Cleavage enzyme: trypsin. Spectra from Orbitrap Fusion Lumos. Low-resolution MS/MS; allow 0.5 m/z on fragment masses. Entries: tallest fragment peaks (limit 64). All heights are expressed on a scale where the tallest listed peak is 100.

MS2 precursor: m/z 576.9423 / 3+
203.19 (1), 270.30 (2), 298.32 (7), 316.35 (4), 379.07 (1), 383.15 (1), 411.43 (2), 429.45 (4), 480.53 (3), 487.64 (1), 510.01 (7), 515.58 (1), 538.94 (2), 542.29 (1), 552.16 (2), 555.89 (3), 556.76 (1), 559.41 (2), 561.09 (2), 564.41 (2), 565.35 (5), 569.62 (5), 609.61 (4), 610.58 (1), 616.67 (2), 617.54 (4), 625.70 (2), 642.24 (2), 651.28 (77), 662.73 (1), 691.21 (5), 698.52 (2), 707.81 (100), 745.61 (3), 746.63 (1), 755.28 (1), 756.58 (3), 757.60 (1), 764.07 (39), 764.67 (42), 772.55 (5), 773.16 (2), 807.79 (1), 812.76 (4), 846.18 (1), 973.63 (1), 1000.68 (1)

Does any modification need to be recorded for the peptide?
The answer is no.

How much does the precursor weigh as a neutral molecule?
The value is 1727.805 Da, the product of (m/z − 1.00728) and 3.

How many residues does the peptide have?
14 amino acid residues.

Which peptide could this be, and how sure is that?
DSLLYHDEFEGYLK, probability 99%

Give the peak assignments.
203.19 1 none
270.30 2 none
298.32 7 b3-H2O
316.35 4 b3
379.07 1 none
383.15 1 none
411.43 2 b4-H2O
429.45 4 b4
480.53 3 y4
487.64 1 none
510.01 7 none
515.58 1 none
538.94 2 none
542.29 1 none
552.16 2 none
555.89 3 none
556.76 1 none
559.41 2 none
561.09 2 none
564.41 2 none
565.35 5 none
569.62 5 y9²⁺
609.61 4 y5
610.58 1 y5 iso1
616.67 2 none
617.54 4 none
625.70 2 none
642.24 2 none
651.28 77 y10²⁺
662.73 1 none
691.21 5 none
698.52 2 none
707.81 100 y11²⁺
745.61 3 none
746.63 1 none
755.28 1 none
756.58 3 y6
757.60 1 y6 iso1
764.07 39 y12²⁺
764.67 42 none
772.55 5 none
773.16 2 none
807.79 1 none
812.76 4 none
846.18 1 none
973.63 1 b8
1000.68 1 y8

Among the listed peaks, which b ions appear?
b3, b4 and b8.

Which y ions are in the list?
y4, y5, y6, y8, y9, y10, y11 and y12.

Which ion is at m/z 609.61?
At m/z 609.61: y5, corresponding to the last 5 residues (EGYLK), charge 1+.

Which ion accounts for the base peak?
m/z 707.81 is labelled y11²⁺, which refers to the last 11 residues (LYHDEFEGYLK), charge 2+.